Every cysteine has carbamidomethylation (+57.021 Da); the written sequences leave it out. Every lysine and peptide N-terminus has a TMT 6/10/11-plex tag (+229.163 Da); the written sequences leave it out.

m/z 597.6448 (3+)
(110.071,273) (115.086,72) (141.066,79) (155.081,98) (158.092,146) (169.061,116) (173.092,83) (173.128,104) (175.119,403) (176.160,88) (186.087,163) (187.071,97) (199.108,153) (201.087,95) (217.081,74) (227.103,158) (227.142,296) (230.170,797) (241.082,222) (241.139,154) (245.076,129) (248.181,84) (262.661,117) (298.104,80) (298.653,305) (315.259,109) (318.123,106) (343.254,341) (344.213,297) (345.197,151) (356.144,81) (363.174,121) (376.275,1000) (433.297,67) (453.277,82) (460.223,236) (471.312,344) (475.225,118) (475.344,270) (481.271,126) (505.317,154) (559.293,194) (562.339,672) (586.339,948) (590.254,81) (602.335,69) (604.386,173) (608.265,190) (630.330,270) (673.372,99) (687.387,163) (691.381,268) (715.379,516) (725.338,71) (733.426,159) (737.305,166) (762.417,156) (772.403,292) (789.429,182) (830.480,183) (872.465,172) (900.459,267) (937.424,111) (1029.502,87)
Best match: LQDEGQEAEGEK (confidence 99%)
Theoretical neutral mass: 1789.9100 Da
Share of listed intensity explained: 47%
Bond coverage: 11 of 11
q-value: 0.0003
Observed mass: 1789.913 Da
Fragment ions: 230.170 -> cleaved tag, 315.259 -> a(1), 343.254 -> b(1), 376.275 -> y(1), 471.312 -> b(2), 505.317 -> y(2), 562.339 -> y(3), 586.339 -> b(3), 673.372 -> y(4)-H2O, 687.387 -> a(4), 691.381 -> y(4), 715.379 -> b(4), 762.417 -> y(5), 772.403 -> b(5), 872.465 -> a(6), 900.459 -> b(6), 1029.502 -> b(7)
Another precursor seems to contribute: NHDEESLECLCR/3 at m/z 597.60, with 175.119 -> y(1), 481.271 -> b(2), 608.265 -> y(4), 725.338 -> b(4), 737.305 -> y(5), 937.424 -> y(7)

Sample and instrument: Species: Homo sapiens. Recorded for this sample: strain: KKU-100; material: biliary tract cancer cells; extract: whole proteome. Digestion of the proteins employed trypsin. The data come from Q Exactive.